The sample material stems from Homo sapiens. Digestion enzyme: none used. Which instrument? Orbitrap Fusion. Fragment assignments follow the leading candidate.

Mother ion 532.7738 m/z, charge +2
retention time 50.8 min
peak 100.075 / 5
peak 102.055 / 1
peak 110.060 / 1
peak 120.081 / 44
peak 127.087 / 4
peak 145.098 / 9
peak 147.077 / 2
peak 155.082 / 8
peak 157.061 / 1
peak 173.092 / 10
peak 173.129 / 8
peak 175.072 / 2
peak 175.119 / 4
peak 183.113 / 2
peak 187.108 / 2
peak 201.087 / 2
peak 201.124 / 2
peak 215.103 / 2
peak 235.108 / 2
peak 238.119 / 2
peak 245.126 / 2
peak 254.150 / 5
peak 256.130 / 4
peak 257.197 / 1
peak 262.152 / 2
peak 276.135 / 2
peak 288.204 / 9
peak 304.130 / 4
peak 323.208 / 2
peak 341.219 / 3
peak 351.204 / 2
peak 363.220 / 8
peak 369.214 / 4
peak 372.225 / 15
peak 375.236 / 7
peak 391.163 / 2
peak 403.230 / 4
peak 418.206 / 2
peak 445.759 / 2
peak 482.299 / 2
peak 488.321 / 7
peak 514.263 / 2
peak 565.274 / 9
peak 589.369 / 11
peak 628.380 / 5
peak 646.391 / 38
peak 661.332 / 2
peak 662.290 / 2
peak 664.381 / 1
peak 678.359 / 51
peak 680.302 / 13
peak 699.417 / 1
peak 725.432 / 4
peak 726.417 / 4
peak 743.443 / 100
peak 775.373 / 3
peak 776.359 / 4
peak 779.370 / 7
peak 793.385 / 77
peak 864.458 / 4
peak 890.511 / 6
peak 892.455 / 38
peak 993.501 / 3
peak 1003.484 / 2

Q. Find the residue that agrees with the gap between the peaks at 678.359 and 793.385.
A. Between the peaks lies a gap of 115.026, matching aspartate (D), for which the residue mass is 115.027.

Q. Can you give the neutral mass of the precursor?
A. 1063.533 Da, i.e. (m/z − 1.00728) × 2.

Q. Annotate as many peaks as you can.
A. 288.204 y2 +RL | 403.230 y3 +D | 678.359 y5 +FQ | 793.385 y6 +D | 892.455 y7 +V | 993.501 y8 +T | 173.092 b2 +AT | 514.263 y4-NH3 | 661.332 y5-NH3 | 775.373 y6-H2O | 776.359 y6-NH3 | 155.082 b2-H2O | 254.150 b3-H2O | 145.098 a2 | 173.129 int. TV-CO | 183.113 int. TV-H2O | 187.108 int. VD-CO | 201.124 int. TV | 215.103 int. VD | 276.135 int. FQ | 391.163 int. DFQ | 120.081 immonium F

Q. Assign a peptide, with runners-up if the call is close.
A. ATVDFQDRL (confidence 0.99)
Another precursor seems to contribute: SSFPGTIISR/2 at m/z 532.79, with 175.072 b2 | 175.119 y1 | 262.152 y2 | 375.236 y3 | 488.321 y4 | 589.369 y5 | 646.391 y6 | 743.443 y7 | 890.511 y8